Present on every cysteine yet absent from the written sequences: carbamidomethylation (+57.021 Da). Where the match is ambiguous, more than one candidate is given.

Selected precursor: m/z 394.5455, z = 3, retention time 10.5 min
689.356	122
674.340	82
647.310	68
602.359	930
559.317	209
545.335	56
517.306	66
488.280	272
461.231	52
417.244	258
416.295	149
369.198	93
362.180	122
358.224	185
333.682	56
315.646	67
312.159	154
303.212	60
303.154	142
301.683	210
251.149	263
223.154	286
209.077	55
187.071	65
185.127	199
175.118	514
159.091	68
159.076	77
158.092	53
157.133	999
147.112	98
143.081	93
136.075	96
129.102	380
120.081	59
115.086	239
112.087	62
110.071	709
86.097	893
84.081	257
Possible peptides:
- HIEKDAALER, probability 99%
Modifications: none | Elemental formula: C50H84N16O17 | Mass error: -4.5 ppm | Backbone bonds with an ion: 6 of 9 | Organism: Nitrospira moscoviensis | Observed mass: 1180.615 Da | Order not fixed by the main ion series: H1-I2, E3-K4, L8-E9
Peak labels:
- y1, 175.118
- y3, 417.244
- y4, 488.280
- y5, 559.317
- y6, 674.340
- b2, 251.149
- b5 2+, 312.159
- y1-NH3, 158.092
- b3-H2O, 362.180
- b5-H2O 2+, 303.154
- a2, 223.154
- int AA-CO, 115.086
- int AA, 143.081
- int AL-CO, 157.133
- int DA-CO, 159.076
- int AL, 185.127
- int DA, 187.071
- imm. K-NH3, 84.081
- imm. L/I, 86.097
- imm. H, 110.071
- imm. R-NH3, 112.087

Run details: The biological source of the sample is Nitrospira moscoviensis. Sample conditions: run type: fraction series; strain: M-1; genome: NZ_CP011801.1; material: cells; medium: NOB mineral salts medium with nitrite; setting: membrane bioreactor, steady state; extract: soluble protein fraction, high pH reversed-phase fractionated; fraction: high pH fraction 8. The peptides come from proteins digested with trypsin. Acquisition instrument: Q Exactive.